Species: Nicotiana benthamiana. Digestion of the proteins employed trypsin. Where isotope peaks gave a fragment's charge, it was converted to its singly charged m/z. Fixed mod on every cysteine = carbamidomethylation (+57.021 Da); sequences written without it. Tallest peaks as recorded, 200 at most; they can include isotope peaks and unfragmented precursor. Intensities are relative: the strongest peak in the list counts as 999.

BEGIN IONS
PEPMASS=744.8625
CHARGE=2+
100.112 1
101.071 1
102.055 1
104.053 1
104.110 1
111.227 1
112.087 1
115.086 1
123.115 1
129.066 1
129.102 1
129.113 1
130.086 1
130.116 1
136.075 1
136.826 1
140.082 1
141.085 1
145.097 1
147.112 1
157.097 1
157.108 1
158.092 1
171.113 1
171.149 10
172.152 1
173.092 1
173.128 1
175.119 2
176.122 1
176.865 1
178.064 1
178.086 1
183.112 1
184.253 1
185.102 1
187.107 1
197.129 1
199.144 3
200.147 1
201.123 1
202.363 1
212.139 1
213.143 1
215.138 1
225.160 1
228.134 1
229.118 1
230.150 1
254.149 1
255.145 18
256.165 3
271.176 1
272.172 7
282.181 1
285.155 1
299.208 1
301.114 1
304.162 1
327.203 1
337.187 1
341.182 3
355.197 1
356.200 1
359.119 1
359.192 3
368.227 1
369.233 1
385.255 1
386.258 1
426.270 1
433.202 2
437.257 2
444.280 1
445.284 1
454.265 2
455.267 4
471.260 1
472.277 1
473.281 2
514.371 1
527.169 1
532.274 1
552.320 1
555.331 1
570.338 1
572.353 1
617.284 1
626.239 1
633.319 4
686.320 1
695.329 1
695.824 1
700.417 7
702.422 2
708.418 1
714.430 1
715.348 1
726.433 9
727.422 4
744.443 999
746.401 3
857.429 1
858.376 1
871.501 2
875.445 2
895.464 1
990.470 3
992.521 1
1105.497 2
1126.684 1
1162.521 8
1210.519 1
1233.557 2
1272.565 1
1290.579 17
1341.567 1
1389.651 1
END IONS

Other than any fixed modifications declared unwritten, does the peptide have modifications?
No.

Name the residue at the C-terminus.
It is arginine (R).

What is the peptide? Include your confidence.
VVGAGDDELTVEER
Chance of being right: 0.99

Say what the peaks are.
175.119: y1, 304.162: y2, 433.202: y3, 532.274: y4, 633.319: y5, 875.445: y7, 990.470: y8, 1105.497: y9, 1162.521: y10, 1233.557: y11, 617.284: y11^2, 1290.579: y12, 1389.651: y13, 695.329: y13^2, 199.144: b2, 256.165: b3, 327.203: b4, 157.108: y1-H2O, 158.092: y1-NH3, 857.429: y7-H2O, 1272.565: y12-H2O, 686.320: y13-H2O^2, 171.149: a2, 299.208: a4, 101.071: internal GA-CO, 129.066: internal GA, 129.102: internal VG-CO, 157.097: internal VG, 173.128: internal TV-CO, 183.112: internal TV-H2O, 197.129: internal LT-H2O, 201.123: internal TV, 215.138: internal LT, 228.134: internal VGA, 229.118: internal VE, 285.155: internal VGAG, 301.114: internal GAGD, 359.119: internal AGDD, 102.055: imm. E, 112.087: imm. R-NH3, 129.113: imm. R, 130.116: imm. R iso1, 172.152: a2 iso1, 176.122: y1 iso1, 200.147: b2 iso1, 695.824: y13^2 iso1

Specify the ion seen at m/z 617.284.
m/z 617.284 is identified as y11^2, representing the last 11 residues (AGDDELTVEER), charge 2+.

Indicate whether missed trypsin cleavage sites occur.
No missed sites.

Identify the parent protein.
14-3-3-like protein A (LOC104234568, A0A1U7X6H9, Nicotiana sylvestris), residues 31 to 44; number of other genes with the same peptide: 1.